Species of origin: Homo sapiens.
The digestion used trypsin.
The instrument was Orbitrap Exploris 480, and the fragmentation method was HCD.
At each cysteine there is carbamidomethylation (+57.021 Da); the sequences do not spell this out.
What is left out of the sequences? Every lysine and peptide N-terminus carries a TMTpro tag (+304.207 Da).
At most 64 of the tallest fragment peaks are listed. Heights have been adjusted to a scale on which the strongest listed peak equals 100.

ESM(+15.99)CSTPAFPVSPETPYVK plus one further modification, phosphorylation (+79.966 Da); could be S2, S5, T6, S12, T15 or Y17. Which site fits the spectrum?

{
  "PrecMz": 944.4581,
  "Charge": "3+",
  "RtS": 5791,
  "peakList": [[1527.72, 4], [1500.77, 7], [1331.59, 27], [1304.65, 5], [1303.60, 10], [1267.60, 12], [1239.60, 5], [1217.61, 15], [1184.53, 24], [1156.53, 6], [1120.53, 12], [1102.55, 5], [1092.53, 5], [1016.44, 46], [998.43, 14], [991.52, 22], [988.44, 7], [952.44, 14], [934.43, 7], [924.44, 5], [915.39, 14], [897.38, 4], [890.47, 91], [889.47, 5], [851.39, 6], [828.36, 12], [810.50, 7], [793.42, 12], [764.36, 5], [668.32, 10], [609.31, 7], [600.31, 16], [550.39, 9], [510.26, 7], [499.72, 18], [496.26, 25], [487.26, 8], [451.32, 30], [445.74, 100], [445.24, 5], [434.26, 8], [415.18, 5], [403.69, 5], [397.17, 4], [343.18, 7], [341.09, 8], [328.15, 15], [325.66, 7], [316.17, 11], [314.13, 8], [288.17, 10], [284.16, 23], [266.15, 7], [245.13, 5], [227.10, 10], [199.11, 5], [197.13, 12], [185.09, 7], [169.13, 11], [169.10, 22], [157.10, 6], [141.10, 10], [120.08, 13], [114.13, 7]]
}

With the modification on Y17 there is a fit to y4^2 at 445.74, y3 at 793.42 and y4 at 890.47; with it on T15 there is not. y4^2 at 445.74, y5^2 at 496.26 and y4 at 890.47 can be matched with the modification on Y17, but not with it on S12. When tested against y4^2 at 445.74, y4 at 890.47 and b6 at 1016.44, the placement at Y17 holds and the placement at T6 does not. The location is Y17: ESM(+15.99)CSTPAFPVSPETPY(+79.97)VK.

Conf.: firm
Fragment annotation:
120.08  immonium F
141.10  internal PA-CO
157.10  internal SP-CO
169.10  internal PA
169.13  internal PV-CO
185.09  internal SP
197.13  internal PV
199.11  internal TP
227.10  internal PE
245.13  internal FP
266.15  internal PVS-H2O
284.16  internal PVS
314.13  internal SPE
316.17  internal PAF
328.15  internal PET
341.09  internal PY(+79.97)
415.18  internal SPET
434.26  b1
445.74  y4^2
451.32  y1
487.26  y5-H2O^2
496.26  y5^2
510.26  internal PVSPE
550.39  y2
600.31  y7-H2O^2
609.31  y7^2
668.32  b3
764.36  b4-CH4SO
793.42  y3
828.36  b4
851.39  b5-CH4SO
890.47  y4
897.38  b5-H2O
915.39  b5
952.44  b6-CH4SO
988.44  a6
991.52  y5
998.43  b6-H2O
1016.44  b6
1102.55  y6-H2O
1120.53  b8-CH4SO
1156.53  a8
1184.53  b8
1217.61  y7
1267.60  b9-CH4SO
1303.60  a9
1304.65  y8
1331.59  b9
1500.77  y10
1527.72  b11